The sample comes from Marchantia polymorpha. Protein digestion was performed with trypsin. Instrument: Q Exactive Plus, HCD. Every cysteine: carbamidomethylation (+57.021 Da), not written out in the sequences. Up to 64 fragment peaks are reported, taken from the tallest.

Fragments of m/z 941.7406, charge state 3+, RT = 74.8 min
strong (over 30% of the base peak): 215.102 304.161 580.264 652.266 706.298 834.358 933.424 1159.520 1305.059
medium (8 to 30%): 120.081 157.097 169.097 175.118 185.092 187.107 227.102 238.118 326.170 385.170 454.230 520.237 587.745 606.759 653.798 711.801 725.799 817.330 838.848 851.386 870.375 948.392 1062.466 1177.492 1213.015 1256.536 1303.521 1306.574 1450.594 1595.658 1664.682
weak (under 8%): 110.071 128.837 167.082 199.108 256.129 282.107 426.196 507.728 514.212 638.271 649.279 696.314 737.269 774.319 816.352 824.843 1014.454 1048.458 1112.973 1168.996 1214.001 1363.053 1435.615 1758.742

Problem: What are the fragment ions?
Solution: 110.071 [imm(H)], 120.081 [imm(F)], 157.097 [internal-PS-CO], 167.082 [internal-PS-H2O], 175.118 [y1], 185.092 [internal-PS], 187.107 [a2], 199.108 [internal-PE-CO], 215.102 [b2], 227.102 [internal-PE], 238.118 [internal-PSA-H2O], 256.129 [internal-PSA], 304.161 [y2], 326.170 [internal-PEV], 385.170 [internal-PSAE], 454.230 [internal-PEVQ], 514.212 [internal-PSAEE], 520.237 [y4], 580.264 [y10^2], 649.279 [y5], 653.798 [y11^2], 706.298 [y6], 816.352 [y7-H2O], 817.330 [y7-NH3], 834.358 [y7], 870.375 [y22^3], 933.424 [y8], 948.392 [y15^2], 1048.458 [y17^2], 1062.466 [y9], 1112.973 [y18^2], 1159.520 [y10], 1177.492 [y19^2], 1213.015 [y20^2], 1256.536 [y21^2], 1305.059 [y22^2], 1595.658 [y13], 1664.682 [b14]

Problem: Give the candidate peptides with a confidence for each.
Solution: VDPSAEESIHYCEFPEVQGETDER, high, 99%